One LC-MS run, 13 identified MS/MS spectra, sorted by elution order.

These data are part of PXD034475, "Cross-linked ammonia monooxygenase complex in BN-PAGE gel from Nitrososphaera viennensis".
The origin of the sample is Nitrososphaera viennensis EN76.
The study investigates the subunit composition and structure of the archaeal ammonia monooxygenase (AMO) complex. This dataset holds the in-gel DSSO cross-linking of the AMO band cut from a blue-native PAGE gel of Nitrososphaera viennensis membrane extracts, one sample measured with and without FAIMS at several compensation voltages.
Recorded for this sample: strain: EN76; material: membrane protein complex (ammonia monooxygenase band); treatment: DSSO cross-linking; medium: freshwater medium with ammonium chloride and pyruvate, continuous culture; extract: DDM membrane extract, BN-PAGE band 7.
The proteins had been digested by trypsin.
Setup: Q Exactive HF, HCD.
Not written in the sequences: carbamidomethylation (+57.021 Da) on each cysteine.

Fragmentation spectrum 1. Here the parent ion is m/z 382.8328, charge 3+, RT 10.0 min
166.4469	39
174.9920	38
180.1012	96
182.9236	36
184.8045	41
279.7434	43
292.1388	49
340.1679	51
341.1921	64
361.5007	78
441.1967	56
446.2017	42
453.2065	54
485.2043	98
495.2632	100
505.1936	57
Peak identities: 292.1388 [internal PGH] | 341.1921 [y3] | 361.5007 [precursor-CH4SO^3] | 441.1967 [b4-CH4SO] | 495.2632 [y5] | 505.1936 [b4]
Call: IM[Oxidation]EDM[Oxidation]PGHGK (good, 85%); else none of these (speculative, 15%)
Share of listed intensity explained: 43%; Taxon: Nitrososphaera viennensis; Neutral mass: 1145.477 Da

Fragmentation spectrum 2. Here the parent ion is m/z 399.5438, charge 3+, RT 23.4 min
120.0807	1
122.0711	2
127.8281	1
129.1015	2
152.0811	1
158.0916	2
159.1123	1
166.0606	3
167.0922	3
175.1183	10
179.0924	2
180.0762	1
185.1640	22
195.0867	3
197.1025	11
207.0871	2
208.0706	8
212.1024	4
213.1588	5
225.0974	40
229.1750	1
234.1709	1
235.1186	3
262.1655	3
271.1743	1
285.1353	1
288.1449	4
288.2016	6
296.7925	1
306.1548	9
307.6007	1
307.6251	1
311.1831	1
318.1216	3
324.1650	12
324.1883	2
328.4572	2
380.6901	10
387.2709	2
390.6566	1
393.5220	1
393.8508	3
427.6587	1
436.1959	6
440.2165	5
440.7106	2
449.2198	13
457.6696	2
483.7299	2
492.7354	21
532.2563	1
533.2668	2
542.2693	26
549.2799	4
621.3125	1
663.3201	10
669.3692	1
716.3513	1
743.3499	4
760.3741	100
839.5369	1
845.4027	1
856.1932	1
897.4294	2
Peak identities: 158.0916 [y1-NH3] | 175.1183 [y1] | 185.1640 [a2] | 197.1025 [internal SH-CO] | 207.0871 [internal SH-H2O] | 212.1024 [internal PN] | 213.1588 [b2] | 225.0974 [internal SH] | 235.1186 [internal HP] | 306.1548 [internal VSH-H2O] | 318.1216 [y2-NH3] | 324.1650 [internal VSH] | 380.6901 [y6^2] | 436.1959 [y3] | 440.2165 [y7-H2O^2] | 440.7106 [y7-NH3^2] | 449.2198 [y7^2] | 483.7299 [y8-H2O^2] | 492.7354 [y8^2] | 532.2563 [y4-NH3] | 533.2668 [y9-H2O^2] | 542.2693 [y9^2] | 549.2799 [y4] | 663.3201 [y5] | 743.3499 [y6-NH3] | 760.3741 [y6] | 897.4294 [y7]
Call: IVSHPNLTCR (firm, 99%)
Share of listed intensity explained: 82%; Taxon: Nitrososphaera viennensis; Neutral mass: 1195.610 Da

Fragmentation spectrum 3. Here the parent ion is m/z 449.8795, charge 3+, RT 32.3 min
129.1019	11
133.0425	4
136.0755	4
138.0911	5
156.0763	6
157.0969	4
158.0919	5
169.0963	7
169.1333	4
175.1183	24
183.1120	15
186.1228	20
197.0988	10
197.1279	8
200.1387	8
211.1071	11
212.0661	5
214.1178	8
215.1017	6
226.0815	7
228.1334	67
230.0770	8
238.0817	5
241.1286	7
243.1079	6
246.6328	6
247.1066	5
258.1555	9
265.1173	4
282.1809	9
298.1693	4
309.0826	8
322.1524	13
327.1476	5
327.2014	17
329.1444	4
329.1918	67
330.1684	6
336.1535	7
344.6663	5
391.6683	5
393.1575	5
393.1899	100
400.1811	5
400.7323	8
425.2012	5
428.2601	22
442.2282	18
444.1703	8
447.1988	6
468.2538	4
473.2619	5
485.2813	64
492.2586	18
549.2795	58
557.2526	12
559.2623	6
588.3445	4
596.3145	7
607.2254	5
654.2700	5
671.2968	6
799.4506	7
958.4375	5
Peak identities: 129.1019 [internal GV-CO] | 157.0969 [internal GV] | 158.0919 [y1-NH3] | 175.1183 [y1] | 186.1228 [internal NV-CO] | 197.0988 [y3^2] | 200.1387 [a2] | 211.1071 [b2-NH3] | 214.1178 [internal NV] | 215.1017 [internal VD] | 228.1334 [b2] | 230.0770 [internal DN] | 243.1079 [internal NQ] | 246.6328 [y4^2] | 258.1555 [y2-CH4SO] | 322.1524 [y2] | 327.2014 [b3] | 329.1444 [internal NVD] | 329.1918 [y3-CH4SO] | 393.1899 [y3] | 425.2012 [b4-NH3] | 428.2601 [y4-CH4SO] | 442.2282 [b4] | 444.1703 [internal NVDD] | 485.2813 [y5-CH4SO] | 492.2586 [y4] | 549.2795 [y5] | 557.2526 [b5] | 654.2700 [b6-NH3] | 671.2968 [b6]
Call: LNVDDNQGVAM[Oxidation]R (firm, 99%)
Share of listed intensity explained: 75%; Taxon: Nitrososphaera viennensis; Neutral mass: 1346.617 Da

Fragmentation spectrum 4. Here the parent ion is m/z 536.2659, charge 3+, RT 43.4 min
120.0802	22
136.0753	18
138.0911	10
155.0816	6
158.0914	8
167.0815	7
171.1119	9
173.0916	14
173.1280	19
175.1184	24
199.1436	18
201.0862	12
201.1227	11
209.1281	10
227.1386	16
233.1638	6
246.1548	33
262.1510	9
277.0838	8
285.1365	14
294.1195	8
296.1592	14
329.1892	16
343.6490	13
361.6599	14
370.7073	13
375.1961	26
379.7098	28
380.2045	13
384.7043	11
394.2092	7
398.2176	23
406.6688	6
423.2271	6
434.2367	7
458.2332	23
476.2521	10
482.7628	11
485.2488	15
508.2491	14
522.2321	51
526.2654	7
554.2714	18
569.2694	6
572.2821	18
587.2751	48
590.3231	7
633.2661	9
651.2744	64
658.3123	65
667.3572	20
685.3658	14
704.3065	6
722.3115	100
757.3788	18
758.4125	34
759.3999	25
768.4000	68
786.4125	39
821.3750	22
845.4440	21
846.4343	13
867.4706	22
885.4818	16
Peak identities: 120.0802 [immonium F] | 158.0914 [y1-NH3] | 171.1119 [internal VA] | 173.0916 [internal AE-CO] | 173.1280 [internal SI-CO] | 175.1184 [y1] | 201.0862 [internal AE] | 201.1227 [internal SI] | 233.1638 [a2] | 246.1548 [y2] | 277.0838 [internal EM[Oxidation]] | 361.6599 [y6^2] | 375.1961 [y3] | 380.2045 [b3-H2O] | 384.7043 [b7-H2O^2] | 398.2176 [b3] | 434.2367 [b8-H2O^2] | 458.2332 [y4-CH4SO] | 485.2488 [b4] | 522.2321 [y4] | 554.2714 [b5-H2O] | 572.2821 [b5] | 587.2751 [y5-CH4SO] | 633.2661 [y5-H2O] | 651.2744 [y5] | 658.3123 [y6-CH4SO] | 667.3572 [b6-H2O] | 685.3658 [b6] | 704.3065 [y6-H2O] | 722.3115 [y6] | 757.3788 [y7-CH4SO] | 758.4125 [a7] | 768.4000 [b7-H2O] | 786.4125 [b7] | 821.3750 [y7] | 867.4706 [b8-H2O] | 885.4818 [b8]
Call: FLHSSITVAEM[Oxidation]EAR (firm, 99%)
Share of listed intensity explained: 74%; Taxon: Nitrososphaera viennensis; Neutral mass: 1605.776 Da

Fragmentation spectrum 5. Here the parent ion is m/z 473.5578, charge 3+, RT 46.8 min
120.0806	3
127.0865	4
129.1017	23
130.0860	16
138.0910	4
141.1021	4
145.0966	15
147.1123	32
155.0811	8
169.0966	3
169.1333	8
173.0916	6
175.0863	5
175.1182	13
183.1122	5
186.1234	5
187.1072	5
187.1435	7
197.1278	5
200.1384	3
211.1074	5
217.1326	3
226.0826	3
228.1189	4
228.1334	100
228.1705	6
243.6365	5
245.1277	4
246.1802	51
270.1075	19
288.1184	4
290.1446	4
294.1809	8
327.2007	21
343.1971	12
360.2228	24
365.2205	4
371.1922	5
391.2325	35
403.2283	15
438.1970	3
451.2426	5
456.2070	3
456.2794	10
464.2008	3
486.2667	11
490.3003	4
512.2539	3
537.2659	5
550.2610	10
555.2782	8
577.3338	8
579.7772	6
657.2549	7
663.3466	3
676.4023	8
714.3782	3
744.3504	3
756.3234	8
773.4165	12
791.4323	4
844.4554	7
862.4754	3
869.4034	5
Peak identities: 169.1333 [a2] | 175.1182 [y1] | 197.1278 [b2] | 290.1446 [y2] | 294.1809 [b3] | 365.2205 [b4] | 403.2283 [y3] | 486.2667 [y4-CH4SO] | 512.2539 [b5] | 550.2610 [y4] | 663.3466 [y5] | 714.3782 [y6-CH4SO] | 756.3234 [b7] | 869.4034 [b8]
Call: VPPAM[Oxidation]EDLM[Oxidation]IDR (good, 90%)
Share of listed intensity explained: 15%; Taxon: Nitrososphaera viennensis; Neutral mass: 1417.652 Da

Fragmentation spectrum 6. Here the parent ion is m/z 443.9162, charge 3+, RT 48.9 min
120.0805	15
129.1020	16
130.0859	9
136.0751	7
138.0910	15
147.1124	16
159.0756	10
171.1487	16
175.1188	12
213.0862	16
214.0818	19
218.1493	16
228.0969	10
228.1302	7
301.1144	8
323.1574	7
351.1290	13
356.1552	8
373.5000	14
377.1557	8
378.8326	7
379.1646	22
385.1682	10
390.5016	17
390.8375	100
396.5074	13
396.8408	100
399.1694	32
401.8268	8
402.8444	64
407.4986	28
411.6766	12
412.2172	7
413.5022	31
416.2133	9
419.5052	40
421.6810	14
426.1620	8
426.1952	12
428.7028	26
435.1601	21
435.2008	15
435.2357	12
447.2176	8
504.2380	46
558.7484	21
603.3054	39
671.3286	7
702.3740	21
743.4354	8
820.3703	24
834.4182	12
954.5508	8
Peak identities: 129.1020 [a2] | 130.0859 [y1-NH3] | 147.1124 [y1] | 218.1493 [y2] | 416.2133 [b5] | 447.2176 [y4] | 504.2380 [y5] | 603.3054 [y6] | 702.3740 [y7]
Call: VGTSALVVVGNDAK (firm, 99%)
Share of listed intensity explained: 17%; Taxon: Nitrososphaera viennensis; Neutral mass: 1328.727 Da

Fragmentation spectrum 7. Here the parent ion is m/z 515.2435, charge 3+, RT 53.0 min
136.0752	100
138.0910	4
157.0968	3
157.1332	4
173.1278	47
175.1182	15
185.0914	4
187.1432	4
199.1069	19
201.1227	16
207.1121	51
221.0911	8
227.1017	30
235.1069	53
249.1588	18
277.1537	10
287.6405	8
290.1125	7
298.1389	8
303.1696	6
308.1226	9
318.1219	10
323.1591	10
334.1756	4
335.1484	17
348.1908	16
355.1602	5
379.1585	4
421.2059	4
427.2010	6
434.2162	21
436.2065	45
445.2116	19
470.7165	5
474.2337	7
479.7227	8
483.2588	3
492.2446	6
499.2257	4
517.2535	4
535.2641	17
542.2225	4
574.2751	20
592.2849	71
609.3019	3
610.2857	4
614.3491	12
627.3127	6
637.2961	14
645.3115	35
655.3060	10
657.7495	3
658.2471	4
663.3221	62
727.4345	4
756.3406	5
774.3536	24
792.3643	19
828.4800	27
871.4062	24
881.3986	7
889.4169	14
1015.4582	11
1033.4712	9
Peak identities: 136.0752 [immonium Y] | 157.0968 [internal SP-CO] | 173.1278 [internal TV-CO] | 175.1182 [y1] | 185.0914 [internal SP] | 199.1069 [internal PE-CO] | 201.1227 [internal TV] | 207.1121 [a2] | 221.0911 [internal YG] | 227.1017 [internal PE] | 235.1069 [b2] | 249.1588 [internal LY-CO] | 277.1537 [internal LY] | 287.6405 [y5-H2O^2] | 290.1125 [internal YGS-H2O] | 298.1389 [internal PEA] | 308.1226 [internal YGS] | 318.1219 [y2-NH3] | 323.1591 [y6-H2O^2] | 334.1756 [internal LYG] | 335.1484 [y2] | 348.1908 [b3] | 355.1602 [internal PEAG] | 421.2059 [internal LYGS] | 434.2162 [y3] | 436.2065 [y8-H2O^2] | 445.2116 [y8^2] | 479.7227 [y9-H2O^2] | 517.2535 [y4-H2O] | 535.2641 [y4] | 574.2751 [y5-H2O] | 592.2849 [y5] | 627.3127 [a6] | 637.2961 [b6-H2O] | 645.3115 [y6-H2O] | 655.3060 [b6] | 663.3221 [y6] | 774.3536 [y7-H2O] | 792.3643 [y7] | 871.4062 [y8-H2O] | 881.3986 [b8] | 889.4169 [y8] | 1015.4582 [y10-H2O] | 1033.4712 [y10]
Call: YALYGSPEAGTVCR (firm, 99%)
Share of listed intensity explained: 88%; Taxon: Nitrososphaera viennensis; Neutral mass: 1542.709 Da

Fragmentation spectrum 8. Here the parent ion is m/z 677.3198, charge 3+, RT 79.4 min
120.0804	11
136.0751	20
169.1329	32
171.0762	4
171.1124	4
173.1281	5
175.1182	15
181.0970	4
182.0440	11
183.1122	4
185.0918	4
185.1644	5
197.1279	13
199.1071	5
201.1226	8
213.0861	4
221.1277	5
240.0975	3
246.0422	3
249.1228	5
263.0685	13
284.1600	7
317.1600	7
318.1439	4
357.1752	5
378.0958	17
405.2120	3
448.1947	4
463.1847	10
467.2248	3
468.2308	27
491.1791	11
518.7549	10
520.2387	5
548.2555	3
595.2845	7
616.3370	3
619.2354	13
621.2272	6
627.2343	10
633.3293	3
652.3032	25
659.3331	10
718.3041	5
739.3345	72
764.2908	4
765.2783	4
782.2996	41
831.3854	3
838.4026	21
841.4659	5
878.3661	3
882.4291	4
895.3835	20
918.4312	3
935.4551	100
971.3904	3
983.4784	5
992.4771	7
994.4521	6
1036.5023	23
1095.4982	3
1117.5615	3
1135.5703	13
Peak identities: 136.0751 [immonium Y] | 169.1329 [internal PV-CO] | 171.1124 [internal TP-CO] | 173.1281 [internal VT-CO] | 175.1182 [y1] | 181.0970 [internal TP-H2O] | 183.1122 [internal VT-H2O] | 197.1279 [internal PV] | 199.1071 [internal TP] | 201.1226 [internal VT] | 263.0685 [b2] | 284.1600 [internal PVS] | 318.1439 [y6-NH3^2] | 357.1752 [internal DIQ] | 378.0958 [b3] | 405.2120 [internal IQY] | 463.1847 [a4] | 467.2248 [y3] | 468.2308 [y9^2] | 491.1791 [b4] | 518.7549 [y10^2] | 520.2387 [internal DIQY] | 595.2845 [y5] | 619.2354 [b5] | 652.3032 [y6] | 718.3041 [b6-CH4SO] | 739.3345 [y7] | 764.2908 [b6-H2O] | 765.2783 [b6-NH3] | 782.2996 [b6] | 831.3854 [b7-CH4SO] | 838.4026 [y8] | 895.3835 [b7] | 918.4312 [y9-NH3] | 935.4551 [y9] | 994.4521 [b8] | 1036.5023 [y10] | 1095.4982 [b9] | 1117.5615 [y11-H2O] | 1135.5703 [y11]
Call: DM[Oxidation]DIQYIVTPVSGGAYER (firm, 99%)
Share of listed intensity explained: 82%; Taxon: Nitrososphaera viennensis; Neutral mass: 2028.938 Da

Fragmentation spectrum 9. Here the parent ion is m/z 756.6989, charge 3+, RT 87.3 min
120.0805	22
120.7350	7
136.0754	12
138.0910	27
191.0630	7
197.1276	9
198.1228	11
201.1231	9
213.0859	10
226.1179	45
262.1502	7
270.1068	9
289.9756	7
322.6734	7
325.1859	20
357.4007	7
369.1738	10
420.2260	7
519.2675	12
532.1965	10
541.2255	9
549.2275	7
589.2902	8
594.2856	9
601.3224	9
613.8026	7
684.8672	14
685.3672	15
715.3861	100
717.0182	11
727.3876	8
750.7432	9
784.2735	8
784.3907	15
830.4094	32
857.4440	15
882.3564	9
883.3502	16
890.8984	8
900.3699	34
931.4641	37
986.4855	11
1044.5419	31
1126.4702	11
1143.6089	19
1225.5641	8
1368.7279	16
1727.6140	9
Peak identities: 197.1276 [internal VP] | 198.1228 [internal PQ-CO] | 213.0859 [internal DP] | 226.1179 [internal PQ] | 262.1502 [y2] | 270.1068 [internal GDP] | 325.1859 [internal VPQ] | 369.1738 [internal PDGV] | 519.2675 [y4] | 532.1965 [b6] | 594.2856 [internal PDGVPQ] | 684.8672 [y12^2] | 685.3672 [y12^2 13C] | 715.3861 [y6] | 784.2735 [b9-NH3] | 830.4094 [y7] | 882.3564 [b10-H2O] | 883.3502 [b10-NH3] | 900.3699 [b10] | 931.4641 [y8] | 1044.5419 [y9] | 1143.6089 [y10] | 1368.7279 [y12]
Call: ANSSGDPDGVPQVLTDPVAWSR (good, 90%)
Share of listed intensity explained: 65%; Taxon: Nitrososphaera viennensis; Neutral mass: 2267.075 Da

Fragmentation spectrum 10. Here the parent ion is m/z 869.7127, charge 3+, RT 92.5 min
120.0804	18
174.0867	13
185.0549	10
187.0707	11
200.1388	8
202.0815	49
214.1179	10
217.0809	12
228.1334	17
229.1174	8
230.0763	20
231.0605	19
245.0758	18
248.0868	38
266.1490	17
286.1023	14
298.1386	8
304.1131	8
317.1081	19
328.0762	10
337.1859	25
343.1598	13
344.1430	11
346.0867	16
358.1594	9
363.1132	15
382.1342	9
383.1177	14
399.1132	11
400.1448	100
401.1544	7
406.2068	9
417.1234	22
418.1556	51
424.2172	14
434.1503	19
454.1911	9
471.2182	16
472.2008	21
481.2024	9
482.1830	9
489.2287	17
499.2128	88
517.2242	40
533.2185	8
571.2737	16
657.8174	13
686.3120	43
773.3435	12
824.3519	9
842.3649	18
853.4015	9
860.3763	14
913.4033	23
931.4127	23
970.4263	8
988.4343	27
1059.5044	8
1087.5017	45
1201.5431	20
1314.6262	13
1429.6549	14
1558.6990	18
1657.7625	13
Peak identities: 120.0804 [immonium F] | 174.0867 [a2] | 185.0549 [b2-NH3] | 187.0707 [internal AD] | 200.1388 [internal NL-CO] | 202.0815 [b2] | 214.1179 [internal VN] | 217.0809 [internal DT] | 228.1334 [internal NL] | 229.1174 [internal LD] | 230.0763 [y2-H2O] | 231.0605 [y2-NH3] | 245.0758 [internal DE] | 248.0868 [y2] | 266.1490 [internal PPA] | 286.1023 [internal SDT-H2O] | 304.1131 [internal SDT] | 317.1081 [b3] | 337.1859 [internal PPAA] | 343.1598 [internal NLD] | 344.1430 [internal DEV] | 346.0867 [y3-NH3] | 358.1594 [internal LDE] | 363.1132 [y3] | 400.1448 [b4-H2O] | 417.1234 [y4-NH3] | 418.1556 [b4] | 424.2172 [internal PPAAS] | 434.1503 [y4] | 472.2008 [internal NLDE] | 489.2287 [a5] | 499.2128 [b5-H2O] | 517.2242 [b5] | 533.2185 [y5] | 853.4015 [b9] | 1059.5044 [a11] | 1087.5017 [b11]
Call: NSDTVPPAASFDSSAGVNLDEVADND (good, 90%)
Share of listed intensity explained: 68%; Taxon: Nitrososphaera viennensis; Neutral mass: 2606.116 Da

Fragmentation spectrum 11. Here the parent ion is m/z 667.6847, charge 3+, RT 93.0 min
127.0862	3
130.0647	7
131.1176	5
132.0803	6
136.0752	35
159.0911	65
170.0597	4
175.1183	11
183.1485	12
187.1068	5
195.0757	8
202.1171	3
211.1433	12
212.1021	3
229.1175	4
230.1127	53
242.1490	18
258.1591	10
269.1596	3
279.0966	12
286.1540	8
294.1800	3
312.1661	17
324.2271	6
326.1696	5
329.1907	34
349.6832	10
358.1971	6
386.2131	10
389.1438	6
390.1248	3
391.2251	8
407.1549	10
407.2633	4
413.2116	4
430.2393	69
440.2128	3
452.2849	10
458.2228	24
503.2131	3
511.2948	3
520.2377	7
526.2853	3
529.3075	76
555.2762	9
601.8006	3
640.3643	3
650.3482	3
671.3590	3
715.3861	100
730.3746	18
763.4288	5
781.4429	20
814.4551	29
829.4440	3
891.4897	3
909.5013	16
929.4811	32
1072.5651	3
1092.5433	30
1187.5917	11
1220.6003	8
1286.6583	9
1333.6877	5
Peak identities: 136.0752 [immonium Y] | 159.0911 [immonium W] | 175.1183 [y1] | 183.1485 [internal PI-CO] | 202.1171 [a2] | 211.1433 [internal PI] | 212.1021 [b2-H2O] | 229.1175 [internal VE] | 230.1127 [b2] | 242.1490 [internal LQ] | 258.1591 [internal VW-CO] | 279.0966 [internal YD] | 286.1540 [internal VW] | 312.1661 [y3-NH3] | 324.2271 [internal PIL] | 326.1696 [internal VEP] | 329.1907 [y3] | 349.6832 [y6-NH3^2] | 358.1971 [y6^2] | 407.1549 [internal QYD] | 413.2116 [y4-NH3] | 430.2393 [y4] | 440.2128 [b4-H2O] | 452.2849 [internal PILQ] | 458.2228 [b4] | 511.2948 [y5-H2O] | 520.2377 [internal LQYD] | 529.3075 [y5] | 555.2762 [b5] | 601.8006 [y10-H2O^2] | 650.3482 [b6-H2O] | 715.3861 [y6] | 730.3746 [internal PILQYD] | 763.4288 [b7-H2O] | 781.4429 [b7] | 814.4551 [y7] | 891.4897 [b8-H2O] | 909.5013 [b8] | 929.4811 [y8] | 1072.5651 [b9] | 1092.5433 [y9] | 1187.5917 [b10] | 1220.6003 [y10] | 1286.6583 [b11] | 1333.6877 [y11]
Call: TQVEPILQYDVWVTPGR (firm, 99%)
Share of listed intensity explained: 90%; Taxon: Nitrososphaera viennensis; Neutral mass: 2000.032 Da

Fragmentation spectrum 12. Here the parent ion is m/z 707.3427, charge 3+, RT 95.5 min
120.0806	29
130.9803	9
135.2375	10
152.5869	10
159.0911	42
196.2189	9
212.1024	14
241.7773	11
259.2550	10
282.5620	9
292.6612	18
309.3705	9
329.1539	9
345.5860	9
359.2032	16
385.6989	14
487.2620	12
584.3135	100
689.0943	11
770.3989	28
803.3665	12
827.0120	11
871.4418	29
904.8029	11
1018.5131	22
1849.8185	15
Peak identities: 120.0806 [immonium F] | 159.0911 [immonium W] | 212.1024 [internal PN] | 292.6612 [y5^2] | 359.2032 [y3] | 385.6989 [y6^2] | 487.2620 [y4] | 584.3135 [y5] | 770.3989 [y6] | 871.4418 [y7] | 1018.5131 [y8]
Call: ADPNGSFTAQIFTWPQPSR (good, 90%)
Share of listed intensity explained: 68%; Taxon: Nitrososphaera viennensis; Neutral mass: 2119.006 Da

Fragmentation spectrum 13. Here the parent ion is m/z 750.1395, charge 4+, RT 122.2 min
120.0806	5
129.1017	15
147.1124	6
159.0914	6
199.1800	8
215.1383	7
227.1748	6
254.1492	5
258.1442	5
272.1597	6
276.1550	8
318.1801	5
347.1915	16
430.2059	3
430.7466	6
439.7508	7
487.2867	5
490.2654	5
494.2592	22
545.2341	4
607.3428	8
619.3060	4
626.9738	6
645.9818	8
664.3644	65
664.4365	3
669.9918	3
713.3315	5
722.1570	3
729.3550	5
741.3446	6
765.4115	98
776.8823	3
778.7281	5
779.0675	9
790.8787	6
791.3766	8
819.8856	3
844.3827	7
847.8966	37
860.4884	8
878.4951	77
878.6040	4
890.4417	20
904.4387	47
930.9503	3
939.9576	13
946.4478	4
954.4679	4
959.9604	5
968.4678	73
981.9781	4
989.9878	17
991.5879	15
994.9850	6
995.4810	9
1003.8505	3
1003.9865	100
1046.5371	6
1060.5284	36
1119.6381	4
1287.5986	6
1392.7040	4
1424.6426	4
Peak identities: 120.0806 [immonium F] | 129.1017 [y1-H2O] | 147.1124 [y1] | 159.0914 [immonium W] | 199.1800 [internal IL-CO] | 215.1383 [internal LT] | 227.1748 [internal IL] | 254.1492 [internal LTG-H2O] | 258.1442 [y2-H2O] | 272.1597 [internal LTG] | 276.1550 [y2] | 318.1801 [internal GIF] | 347.1915 [y3] | 430.2059 [b3] | 430.7466 [y8-H2O^2] | 439.7508 [y8^2] | 487.2867 [y9-H2O^2] | 494.2592 [y4] | 545.2341 [b4] | 607.3428 [y5] | 626.9738 [b18^3] | 645.9818 [b19^3] | 664.3644 [y6] | 729.3550 [b6] | 741.3446 [b13^2] | 765.4115 [y7] | 778.7281 [b23^3] | 779.0675 [b23^3 13C] | 790.8787 [b14^2] | 791.3766 [b14^2 13C] | 844.3827 [b7] | 847.8966 [b16^2] | 860.4884 [y8-H2O] | 878.4951 [y8] | 904.4387 [b17^2] | 930.9503 [b18-H2O^2] | 939.9576 [b18^2] | 959.9604 [b19-NH3^2] | 968.4678 [b19^2] | 991.5879 [y9] | 994.9850 [b20-H2O^2] | 995.4810 [b20-NH3^2] | 1003.9865 [b20^2] | 1060.5284 [b21^2] | 1119.6381 [y11] | 1287.5986 [b11] | 1424.6426 [b12]
Call: KWDDALDTWGVHGVGGLAGAILTGIFAEK (firm, 99%)
Share of listed intensity explained: 89%; Taxon: Nitrososphaera viennensis; Neutral mass: 2996.529 Da